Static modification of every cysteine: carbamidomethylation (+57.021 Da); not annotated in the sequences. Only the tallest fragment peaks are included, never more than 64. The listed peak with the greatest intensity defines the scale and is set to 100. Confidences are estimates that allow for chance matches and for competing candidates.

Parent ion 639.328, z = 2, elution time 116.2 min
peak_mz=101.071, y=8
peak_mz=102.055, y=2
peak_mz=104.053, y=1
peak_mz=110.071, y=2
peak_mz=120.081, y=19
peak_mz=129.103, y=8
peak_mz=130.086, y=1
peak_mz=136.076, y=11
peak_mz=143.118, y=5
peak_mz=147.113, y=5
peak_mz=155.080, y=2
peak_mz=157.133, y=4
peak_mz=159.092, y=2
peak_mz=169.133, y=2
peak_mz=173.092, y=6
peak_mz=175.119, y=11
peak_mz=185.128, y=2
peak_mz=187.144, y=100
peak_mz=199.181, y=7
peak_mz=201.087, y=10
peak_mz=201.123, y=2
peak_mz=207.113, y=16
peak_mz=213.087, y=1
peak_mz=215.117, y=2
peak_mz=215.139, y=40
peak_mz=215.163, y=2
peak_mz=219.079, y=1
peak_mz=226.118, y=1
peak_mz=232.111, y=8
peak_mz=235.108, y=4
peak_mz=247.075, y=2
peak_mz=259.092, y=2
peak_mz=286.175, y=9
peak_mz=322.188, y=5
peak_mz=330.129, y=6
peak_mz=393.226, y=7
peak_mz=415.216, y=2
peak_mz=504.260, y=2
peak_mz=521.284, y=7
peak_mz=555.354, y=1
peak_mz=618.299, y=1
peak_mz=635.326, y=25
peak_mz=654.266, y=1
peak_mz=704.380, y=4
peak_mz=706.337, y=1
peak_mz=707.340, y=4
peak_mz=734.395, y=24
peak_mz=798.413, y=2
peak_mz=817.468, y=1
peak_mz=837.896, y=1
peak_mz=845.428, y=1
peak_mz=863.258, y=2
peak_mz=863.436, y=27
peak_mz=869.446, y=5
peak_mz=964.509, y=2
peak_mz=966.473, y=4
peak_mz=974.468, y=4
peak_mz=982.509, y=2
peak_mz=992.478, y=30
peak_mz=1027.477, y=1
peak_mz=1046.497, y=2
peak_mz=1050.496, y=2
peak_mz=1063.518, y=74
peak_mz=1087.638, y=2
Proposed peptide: TLAEEVNQAFR
ID confidence: 99%
Runners-up: none
Modifications: none
Calculated mass: 1276.6412 Da
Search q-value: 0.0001
Stretches of unproven order: T1-L2
Fragment assignments:
| m/z | ion |
|---|---|
| 175.119 | y1+ |
| 322.188 | y2+ |
| 393.226 | y3+ |
| 521.284 | y4+ |
| 635.326 | y5+ |
| 734.395 | y6+ |
| 863.436 | y7+ |
| 992.478 | y8+ |
| 1063.518 | y9+ |
| 215.139 | b2+ |
| 286.175 | b3+ |
| 415.216 | b4+ |
| 504.260 | y4-NH3+ |
| 618.299 | y5-NH3+ |
| 845.428 | y7-H2O+ |
| 974.468 | y8-H2O+ |
| 1046.497 | y9-NH3+ |
| 187.144 | a2+ |
| 157.133 | int LA-CO |
| 173.092 | int AE-CO |
| 185.128 | int LA |
| 201.087 | int AE |
| 259.092 | int EE |
| 330.129 | int AEE |
| 101.071 | Imm-Q |
| 102.055 | Imm-E |
| 120.081 | Imm-F |

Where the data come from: Cleavage enzyme: trypsin. The measurements were made on Q Exactive.